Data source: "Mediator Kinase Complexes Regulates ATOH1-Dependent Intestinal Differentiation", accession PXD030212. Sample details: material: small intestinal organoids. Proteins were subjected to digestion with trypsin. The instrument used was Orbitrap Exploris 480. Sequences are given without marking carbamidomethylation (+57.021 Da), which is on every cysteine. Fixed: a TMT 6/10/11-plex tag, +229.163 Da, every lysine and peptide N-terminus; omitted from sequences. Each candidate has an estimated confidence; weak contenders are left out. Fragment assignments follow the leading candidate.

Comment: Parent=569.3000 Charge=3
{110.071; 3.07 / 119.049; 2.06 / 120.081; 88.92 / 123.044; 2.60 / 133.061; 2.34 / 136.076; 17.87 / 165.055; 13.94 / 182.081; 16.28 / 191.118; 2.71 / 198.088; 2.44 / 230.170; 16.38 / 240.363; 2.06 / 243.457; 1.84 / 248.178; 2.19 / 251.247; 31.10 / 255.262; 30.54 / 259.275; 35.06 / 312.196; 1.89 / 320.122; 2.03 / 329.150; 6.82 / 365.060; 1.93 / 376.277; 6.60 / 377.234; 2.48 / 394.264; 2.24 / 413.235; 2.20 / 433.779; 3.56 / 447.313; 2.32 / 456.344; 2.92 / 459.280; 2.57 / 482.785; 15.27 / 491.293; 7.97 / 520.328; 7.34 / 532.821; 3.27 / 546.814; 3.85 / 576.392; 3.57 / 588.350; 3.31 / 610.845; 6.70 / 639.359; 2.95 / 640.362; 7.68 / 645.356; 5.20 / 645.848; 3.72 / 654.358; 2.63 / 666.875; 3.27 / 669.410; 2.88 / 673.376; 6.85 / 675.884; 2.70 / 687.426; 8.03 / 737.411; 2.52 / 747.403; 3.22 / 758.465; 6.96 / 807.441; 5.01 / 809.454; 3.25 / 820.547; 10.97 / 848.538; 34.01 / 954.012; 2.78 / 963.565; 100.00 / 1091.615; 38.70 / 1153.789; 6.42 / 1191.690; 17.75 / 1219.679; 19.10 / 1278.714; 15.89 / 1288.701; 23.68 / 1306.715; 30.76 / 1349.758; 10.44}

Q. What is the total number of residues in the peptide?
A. 10 residues.

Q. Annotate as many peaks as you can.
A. 120.081: immonium F, 136.076: immonium Y, 182.081: y1, 230.170: whole tag, 329.150: y2, 377.234: b1, 645.356: b7-NH3++, 820.547: a3, 848.538: b3, 963.565: b4, 1091.615: b5, 1191.690: a6, 1219.679: b6, 1278.714: a7, 1288.701: b7-H2O, 1306.715: b7

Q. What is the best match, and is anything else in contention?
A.
1. FNKDQQSAFY, probability 0.90

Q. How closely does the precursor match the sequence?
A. The theoretical value, m/z 569.3032, yields a relative error of -5.6 ppm.

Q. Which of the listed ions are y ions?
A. y1 and y2.

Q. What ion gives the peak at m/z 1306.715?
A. m/z 1306.715 is labelled b7, which refers to the first 7 residues (FNKDQQS), charge 1+.